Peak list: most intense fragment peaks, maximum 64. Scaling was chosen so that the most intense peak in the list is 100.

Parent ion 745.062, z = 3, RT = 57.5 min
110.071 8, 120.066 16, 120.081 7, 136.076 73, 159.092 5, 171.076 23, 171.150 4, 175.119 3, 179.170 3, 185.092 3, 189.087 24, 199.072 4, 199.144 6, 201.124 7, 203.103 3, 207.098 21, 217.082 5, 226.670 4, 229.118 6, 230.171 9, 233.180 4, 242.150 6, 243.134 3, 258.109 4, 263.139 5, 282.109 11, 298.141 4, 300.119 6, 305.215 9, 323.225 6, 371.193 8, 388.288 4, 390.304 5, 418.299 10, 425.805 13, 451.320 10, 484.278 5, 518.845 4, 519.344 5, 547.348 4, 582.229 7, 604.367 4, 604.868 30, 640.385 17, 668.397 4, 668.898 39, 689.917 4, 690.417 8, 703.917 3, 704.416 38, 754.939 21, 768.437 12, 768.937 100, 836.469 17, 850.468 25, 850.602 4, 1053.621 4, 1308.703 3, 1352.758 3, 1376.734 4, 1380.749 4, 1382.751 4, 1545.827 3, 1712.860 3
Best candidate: [+304.2071]-IK[+304.2071]WGDAGAEYVVEST
Assignment confidence: high
Mods: a TMTpro tag on the N-terminus and a TMTpro tag on K2; Chemical formula: C89[13C]14H159N19[15N]4O31; Theoretical neutral mass: 2232.1923 Da; Matched intensity: 65%; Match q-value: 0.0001; From protein: Glyceraldehyde-3-phosphate dehydrogenase (GAPDH, P04406); Position in protein: 85-99; Protein's organism: Homo sapiens; Peptide ends: one end was not made by the enzyme; Order taken from the database: G4-D5, V11-E13
Ion assignments: 120.066 = y_1, 136.076 = imm Y, 159.092 = imm W, 171.150 = VV-CO internal, 189.087 = y_2-H2O, 199.072 = ES-H2O internal, 199.144 = VV internal, 201.124 = VE-CO internal, 207.098 = y_2, 217.082 = ES internal, 229.118 = VE internal, 258.109 = GAE internal, 263.139 = YV internal, 305.215 = cleaved tag, 390.304 = a_1, 418.299 = b_1, 425.805 = b_2²⁺, 518.845 = b_3²⁺, 604.868 = b_5²⁺, 640.385 = b_6²⁺, 668.898 = b_7²⁺, 704.416 = b_8²⁺, 768.937 = b_9²⁺, 850.468 = b_10²⁺, 850.602 = b_2

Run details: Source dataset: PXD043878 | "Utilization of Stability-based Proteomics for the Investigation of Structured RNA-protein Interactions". The biological material was derived from Homo sapiens. Sample details: strain: LNCaP; material: nuclear lysate. Protease used: trypsin. Acquisition: HCD on Orbitrap Exploris 480.